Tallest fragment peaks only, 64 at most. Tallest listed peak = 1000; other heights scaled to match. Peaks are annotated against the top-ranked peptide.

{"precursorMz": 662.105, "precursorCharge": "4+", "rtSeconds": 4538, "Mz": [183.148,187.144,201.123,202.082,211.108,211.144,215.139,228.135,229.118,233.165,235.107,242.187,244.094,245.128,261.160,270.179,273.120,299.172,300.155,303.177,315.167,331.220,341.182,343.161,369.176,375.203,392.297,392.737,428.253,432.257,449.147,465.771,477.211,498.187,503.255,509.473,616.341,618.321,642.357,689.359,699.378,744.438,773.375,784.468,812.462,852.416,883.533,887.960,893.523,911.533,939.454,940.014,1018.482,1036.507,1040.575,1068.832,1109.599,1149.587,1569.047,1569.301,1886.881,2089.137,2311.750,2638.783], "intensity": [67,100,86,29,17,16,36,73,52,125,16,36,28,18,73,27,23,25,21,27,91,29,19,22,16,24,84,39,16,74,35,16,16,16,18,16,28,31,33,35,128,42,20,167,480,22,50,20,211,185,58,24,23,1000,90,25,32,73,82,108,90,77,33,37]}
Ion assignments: 183.148 (int(LP-CO)) | 201.123 (int(SL)) | 202.082 (int(NS)) | 211.108 (int(VE-H2O)) | 211.144 (int(LP)) | 229.118 (int(VE)) | 235.107 (int(YA)) | 270.179 (int(GIV)) | 273.120 (int(ANS)) | 300.155 (int(EGI)) | 315.167 (int(NSL)) | 428.253 (int(NSLL)) | 432.257 (y3) | 618.321 (y5) | 642.357 (b6) | 689.359 (y6) | 699.378 (b7) | 784.468 (a8) | 812.462 (b8) | 852.416 (y7) | 883.533 (a9) | 893.523 (b9-H2O) | 911.533 (b9) | 939.454 (y8) | 1036.507 (y9) | 1040.575 (b10) | 1149.587 (y10)
First choice: LGSRVEGIVEAANSLLPSYAADKER
Match confidence: very high, 99%
Modifications: none | Formula: C114H189N33O39 | Theoretical neutral mass: 2644.3820 Da | Share of listed intensity explained: 67% | Backbone bonds with an ion: 12 of 24 | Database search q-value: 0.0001 | Source protein: Spectrin beta chain (A0A3Q0KNV9) | Position in protein: 1866-1890 | Organism: Schistosoma mansoni | Order taken from the database: L1-E6, A11-L15, A21-D22, K23-R25

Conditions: The sample originates from Schistosoma mansoni. The sample: material: esophageal fragment; time: adult, 45 days after mouse infection. Protein cleavage by trypsin.